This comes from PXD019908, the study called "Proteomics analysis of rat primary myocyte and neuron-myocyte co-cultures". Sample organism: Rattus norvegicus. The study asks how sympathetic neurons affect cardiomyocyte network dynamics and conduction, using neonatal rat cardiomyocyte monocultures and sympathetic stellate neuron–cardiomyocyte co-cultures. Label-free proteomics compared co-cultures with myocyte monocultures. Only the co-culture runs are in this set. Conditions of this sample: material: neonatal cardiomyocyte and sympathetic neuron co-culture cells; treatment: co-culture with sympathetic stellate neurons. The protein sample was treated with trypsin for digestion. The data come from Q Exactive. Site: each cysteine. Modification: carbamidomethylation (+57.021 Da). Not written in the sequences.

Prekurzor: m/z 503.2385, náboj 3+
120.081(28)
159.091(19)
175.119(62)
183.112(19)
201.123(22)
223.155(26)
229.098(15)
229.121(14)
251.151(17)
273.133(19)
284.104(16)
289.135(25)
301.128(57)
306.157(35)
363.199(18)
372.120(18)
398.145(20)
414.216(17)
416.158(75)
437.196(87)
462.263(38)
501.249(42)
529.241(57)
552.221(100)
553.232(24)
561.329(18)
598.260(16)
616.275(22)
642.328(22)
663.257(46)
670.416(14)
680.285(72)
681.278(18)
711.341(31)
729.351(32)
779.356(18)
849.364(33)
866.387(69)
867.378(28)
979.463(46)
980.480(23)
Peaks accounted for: y(1) +R = 175.119, y(2) +M = 306.157, y(3) +M = 437.196, y(4) +D = 552.221, y(5) +Q = 680.285, y(6) +V = 779.356, y(7) +S = 866.387, y(8) +I = 979.463, b(2) +LD = 229.121, b(4) +YH = 529.241, b(5) +I = 642.328, b(6) +S = 729.351, y(2)-17 = 289.135, y(5)-17 = 663.257, y(7)-17 = 849.364, b(6)-18 = 711.341, a(2) = 201.123, HI-28 internal = 223.155, HI internal = 251.151, YH-28 internal = 273.133, YH internal = 301.128, YHI internal = 414.216, DYH internal = 416.158
Match: LDYHISVQDMMR
How sure: very strong
Modified residues: none
Molecular formula: C64H102N18O20S2
Monoisotopic mass: 1506.6959 Da
Mass error: -1.5 ppm
Protein match: ATP synthase peripheral stalk subunit b, mitochondrial (Atp5pb, P19511)
Species: Rattus norvegicus
Measured neutral mass: 1506.694 Da